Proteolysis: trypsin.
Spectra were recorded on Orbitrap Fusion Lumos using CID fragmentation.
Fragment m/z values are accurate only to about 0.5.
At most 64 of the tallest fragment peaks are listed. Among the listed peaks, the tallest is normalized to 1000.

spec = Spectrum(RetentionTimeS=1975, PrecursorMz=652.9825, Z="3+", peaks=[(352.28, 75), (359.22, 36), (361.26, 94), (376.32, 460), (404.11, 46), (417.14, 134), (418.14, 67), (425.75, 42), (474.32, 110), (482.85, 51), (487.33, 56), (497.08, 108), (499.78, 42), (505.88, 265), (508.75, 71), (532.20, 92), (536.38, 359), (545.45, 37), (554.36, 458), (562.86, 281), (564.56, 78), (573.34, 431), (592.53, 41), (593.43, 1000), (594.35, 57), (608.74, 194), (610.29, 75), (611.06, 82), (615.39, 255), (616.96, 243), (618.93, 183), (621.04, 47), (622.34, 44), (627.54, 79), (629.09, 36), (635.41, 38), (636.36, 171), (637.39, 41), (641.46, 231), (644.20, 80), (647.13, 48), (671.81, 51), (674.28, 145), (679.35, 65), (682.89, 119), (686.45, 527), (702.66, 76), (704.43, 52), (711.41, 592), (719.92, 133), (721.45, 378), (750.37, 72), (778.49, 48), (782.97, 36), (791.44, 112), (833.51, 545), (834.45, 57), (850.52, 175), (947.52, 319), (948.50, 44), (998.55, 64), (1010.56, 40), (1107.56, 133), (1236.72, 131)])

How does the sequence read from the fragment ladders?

The 3+ precursor at m/z 652.9825 corresponds to a neutral mass of 1955.926 Da.

In the y series, reading runs from the C-terminus and begins at water plus a proton (19.018):
y1 376.32: +357.30 = K(+229.16)
y2 536.38: +160.06 = C(+57.02)
y3 593.43: +57.05 = G
y4 721.45: +128.02 = Q
y5 850.52: +129.07 = E
y6 1010.56: +160.04 = C(+57.02)
The whole peptide (MH+) lies 946.37 above the last y ion, matching unidentified residues

The b series is read from the N-terminus and starts from a proton (1.007):
b2 487.33: +486.32 = possibly A + W, or C(+57.02) + P, or E + Q, or R + T, after taking off the terminal +229.16 (order not shown)
b? 615.39: +128.06 = possibly Q, or A + G (order not shown)
b? 686.45: +71.06 = A
b? 833.51: +147.06 = F
b? 947.52: +114.01 = N
b? 1107.56: +160.04 = C(+57.02)
b? 1236.72: +129.16 = E

Combined: [486.32][128.06]AFNC(+57.02)EQGC(+57.02)K(+229.16). These steps give only the mass of each gap.

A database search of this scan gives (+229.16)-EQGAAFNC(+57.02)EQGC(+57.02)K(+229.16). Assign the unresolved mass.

Gap 486.32 -> (+229.16)-EQ (486.264)
Gap 128.06 -> GA (128.059)
Total: 1955.924 Da calculated, 1955.926 Da from the precursor.

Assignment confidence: 99%
Ions assigned:
m/z 361.26: y4^2
m/z 376.32: y1
m/z 425.75: y5^2
m/z 474.32: b7^2
m/z 487.33: b2
m/z 505.88: y6^2
m/z 536.38: y2
m/z 545.45: b8-H2O^2
m/z 554.36: b8^2
m/z 562.86: y7^2
m/z 593.43: y3
m/z 594.35: y3 iso1
m/z 615.39: b4
m/z 618.93: b9^2
m/z 636.36: y8^2
m/z 671.81: y9^2
m/z 682.89: b10^2
m/z 686.45: b5
m/z 704.43: y4-NH3
m/z 711.41: b11^2
m/z 721.45: y4
m/z 833.51: b6
m/z 834.45: b6 iso1
m/z 850.52: y5
m/z 947.52: b7
m/z 948.50: b7 iso1
m/z 1010.56: y6
m/z 1107.56: b8
m/z 1236.72: b9